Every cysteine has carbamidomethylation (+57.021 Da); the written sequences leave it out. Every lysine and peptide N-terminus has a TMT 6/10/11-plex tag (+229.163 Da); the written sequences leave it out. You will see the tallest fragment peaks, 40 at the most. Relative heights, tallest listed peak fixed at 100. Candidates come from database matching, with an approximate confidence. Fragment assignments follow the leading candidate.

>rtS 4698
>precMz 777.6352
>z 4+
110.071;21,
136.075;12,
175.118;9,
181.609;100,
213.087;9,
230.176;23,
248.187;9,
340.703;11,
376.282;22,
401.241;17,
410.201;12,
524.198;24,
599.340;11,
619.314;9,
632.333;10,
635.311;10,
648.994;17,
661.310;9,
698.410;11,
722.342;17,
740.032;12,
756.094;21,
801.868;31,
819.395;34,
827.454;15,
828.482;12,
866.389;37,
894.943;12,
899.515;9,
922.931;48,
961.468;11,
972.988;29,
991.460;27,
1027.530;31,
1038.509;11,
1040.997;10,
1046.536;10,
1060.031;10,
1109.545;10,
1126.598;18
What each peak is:
y(1) +R	175.118
y(7)	635.311
y(8) +S	722.342
y(9) +P	819.395
y(9) 2+	410.201
y(11) +AA	961.468
y(19) 2+	866.389
y(20) 2+ +L	922.931
y(21) 2+ +H	991.460
y(21) 3+	661.310
y(22) 2+ +V	1040.997
b(2) +GN	401.241
b(4) +PT	599.340
b(5) +V	698.410
b(6) +E	827.454
b(8) +AE	1027.530
b(9) +V	1126.598
b(10) 2+ +H	632.333
b(15) 2+	894.943
b(17) 2+ +VG	972.988
b(18) 2+ +M	1038.509
b(20) 2+ +AA	1109.545
imm(H)	110.071
Potential peptides:
1. GNPTVEAEVHLEGGFVGMAAAPSGASTGSR with a sodium ion in place of a proton (+21.982 Da) (unlocalised) (90%)
Protein match: Enolase (eno, P0A6Q1)

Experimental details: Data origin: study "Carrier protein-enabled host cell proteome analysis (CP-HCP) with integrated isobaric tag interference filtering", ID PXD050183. Sampled organism(s): Escherichia coli. Sample conditions: strain: DH5-alpha; material: cell lysate digest; medium: LB broth. Digestion of the proteins employed trypsin. Acquisition: HCD on Orbitrap Fusion.